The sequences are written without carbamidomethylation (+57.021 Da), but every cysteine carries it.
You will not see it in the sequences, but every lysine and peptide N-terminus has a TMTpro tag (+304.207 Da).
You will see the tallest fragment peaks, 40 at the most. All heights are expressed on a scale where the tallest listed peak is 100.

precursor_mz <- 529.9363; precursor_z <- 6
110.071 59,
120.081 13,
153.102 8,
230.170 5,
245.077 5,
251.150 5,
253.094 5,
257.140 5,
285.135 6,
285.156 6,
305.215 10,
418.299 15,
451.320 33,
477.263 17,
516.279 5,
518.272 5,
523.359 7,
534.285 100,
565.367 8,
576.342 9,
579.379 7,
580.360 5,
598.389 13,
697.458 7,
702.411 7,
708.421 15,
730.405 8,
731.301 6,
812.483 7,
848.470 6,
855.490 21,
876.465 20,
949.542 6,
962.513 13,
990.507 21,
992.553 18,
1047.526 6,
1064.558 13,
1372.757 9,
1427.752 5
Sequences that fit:
- DRWNNTPMDEALHFGHHDVFK (prob. 0.90)
Theoretical neutral mass: 3173.5751 Da
Matched intensity: 41%
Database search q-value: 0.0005
Species: Rattus norvegicus
Stretches of unproven order: D1-R2, W3-N4, T6-L12, H13-H16
Fragment annotation:
110.071 → immonium H
451.320 → y1
990.507 → b5
876.465 → b4
120.081 → immonium F
962.513 → a5
598.389 → y2
305.215 → tag ion
576.342 → b2
812.483 → y4
697.458 → y3
949.542 → y5
848.470 → a4
1427.752 → y9

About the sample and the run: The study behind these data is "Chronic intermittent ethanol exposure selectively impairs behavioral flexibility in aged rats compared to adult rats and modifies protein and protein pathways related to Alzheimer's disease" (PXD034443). Organism: Rattus norvegicus. Sample details: material: hippocampus; time: aged (70 weeks old at start); tmt mix: ethanol gavage and water gavage rats; fraction: 1. The peptides result from digestion with trypsin. The experiment used Q Exactive HF as its mass spectrometer.